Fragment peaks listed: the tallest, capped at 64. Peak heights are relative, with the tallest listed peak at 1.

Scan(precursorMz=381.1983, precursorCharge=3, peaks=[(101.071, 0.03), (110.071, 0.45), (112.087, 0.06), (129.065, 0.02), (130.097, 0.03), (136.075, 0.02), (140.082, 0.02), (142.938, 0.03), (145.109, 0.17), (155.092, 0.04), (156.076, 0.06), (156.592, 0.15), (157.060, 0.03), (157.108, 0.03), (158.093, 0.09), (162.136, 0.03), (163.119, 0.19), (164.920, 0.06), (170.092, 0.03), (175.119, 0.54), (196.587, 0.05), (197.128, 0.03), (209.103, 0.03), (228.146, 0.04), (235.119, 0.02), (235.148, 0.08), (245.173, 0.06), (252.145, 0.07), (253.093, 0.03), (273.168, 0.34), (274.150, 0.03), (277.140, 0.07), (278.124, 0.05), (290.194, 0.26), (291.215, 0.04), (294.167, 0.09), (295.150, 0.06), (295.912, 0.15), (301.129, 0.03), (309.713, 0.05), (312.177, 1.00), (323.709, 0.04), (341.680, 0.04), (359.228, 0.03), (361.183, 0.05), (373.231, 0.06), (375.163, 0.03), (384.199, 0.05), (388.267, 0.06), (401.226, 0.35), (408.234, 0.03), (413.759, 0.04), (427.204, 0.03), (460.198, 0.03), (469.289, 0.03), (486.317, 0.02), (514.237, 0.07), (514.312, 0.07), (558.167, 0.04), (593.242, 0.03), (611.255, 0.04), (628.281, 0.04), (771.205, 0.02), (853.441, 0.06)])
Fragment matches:
| m/z | ion |
|---|---|
| 312.177 | y2 |
| 175.119 | y1 |
| 110.071 | Imm-H |
| 401.226 | b2 |
| 273.168 | b1 |
| 145.109 | tag ion |
| 156.592 | y2²⁺ |
| 294.167 | y2-H2O |
| 158.093 | y1-NH3 |
| 514.237 | y4 |
| 514.312 | b3 |
| 245.173 | a1 |
| 373.231 | a2 |
| 295.150 | y2-NH3 |
| 112.087 | Imm-R-NH3 |
| 384.199 | b2-NH3 |
| 628.281 | y5 |
| 611.255 | y5-NH3 |
| 101.071 | Imm-Q |
| 253.093 | internal DH |
| 427.204 | y3 |
| 157.108 | y1-H2O |
| 486.317 | a3 |
Possible sequences:
* [+144.1021]-QQLNSDHR	99%
PTMs: an iTRAQ 4-plex tag on the N-terminus
Formula: C43[13C]3H76N17[15N]O16
Precursor error: -2.4 ppm
Backbone bonds with an ion: 7 of 7
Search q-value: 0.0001
From protein: Tektin-2 (Tekt2, Q922G7)
Position in protein: 170-177
Protein's organism: Mus musculus
Neutral mass: 1140.573 Da
Stretches of unproven order: none

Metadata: Sample: Mus musculus. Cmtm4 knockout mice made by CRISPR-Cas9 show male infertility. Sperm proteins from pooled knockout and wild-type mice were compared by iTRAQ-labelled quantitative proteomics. The sample: material: sperm; itraq mix: Cmtm4 knockout and wild type. Peptides were generated by digestion with trypsin. Recorded on Q Exactive.